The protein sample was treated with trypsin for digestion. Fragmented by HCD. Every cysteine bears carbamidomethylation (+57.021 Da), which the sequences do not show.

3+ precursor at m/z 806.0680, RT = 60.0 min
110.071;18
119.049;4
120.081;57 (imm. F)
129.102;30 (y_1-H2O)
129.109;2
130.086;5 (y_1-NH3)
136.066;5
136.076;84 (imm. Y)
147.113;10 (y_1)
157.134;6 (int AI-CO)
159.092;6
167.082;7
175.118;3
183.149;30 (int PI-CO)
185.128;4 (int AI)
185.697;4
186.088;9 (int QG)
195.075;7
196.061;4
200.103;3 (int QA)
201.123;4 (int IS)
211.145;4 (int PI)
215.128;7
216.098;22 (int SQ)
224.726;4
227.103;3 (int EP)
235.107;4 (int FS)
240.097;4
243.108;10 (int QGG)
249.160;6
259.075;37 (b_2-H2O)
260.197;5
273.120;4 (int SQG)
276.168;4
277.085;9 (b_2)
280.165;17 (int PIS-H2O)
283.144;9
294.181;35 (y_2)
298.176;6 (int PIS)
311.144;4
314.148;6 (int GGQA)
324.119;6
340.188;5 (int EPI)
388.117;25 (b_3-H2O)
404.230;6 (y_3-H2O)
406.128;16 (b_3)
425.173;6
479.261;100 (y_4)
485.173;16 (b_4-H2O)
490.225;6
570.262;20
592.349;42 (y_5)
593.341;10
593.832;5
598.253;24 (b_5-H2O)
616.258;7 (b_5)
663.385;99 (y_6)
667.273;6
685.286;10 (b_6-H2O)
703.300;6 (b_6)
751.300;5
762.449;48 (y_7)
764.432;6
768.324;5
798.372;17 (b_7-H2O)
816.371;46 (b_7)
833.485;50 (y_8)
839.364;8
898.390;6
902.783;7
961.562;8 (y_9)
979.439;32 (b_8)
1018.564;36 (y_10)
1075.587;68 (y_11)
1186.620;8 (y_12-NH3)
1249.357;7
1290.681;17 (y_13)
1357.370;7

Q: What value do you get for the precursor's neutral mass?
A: The neutral mass is 2415.182 Da, from (m/z − 1.00728) × 3.

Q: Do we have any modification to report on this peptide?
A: Yes: oxidation on M2.

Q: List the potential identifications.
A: EM(+15.99)EPISIYFSQGGQAVAIGQFK (99%)

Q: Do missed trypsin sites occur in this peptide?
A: No, none.

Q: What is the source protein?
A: V-set and immunoglobulin domain-containing protein 1 (VSIG1, Q86XK7), residues 66 to 87.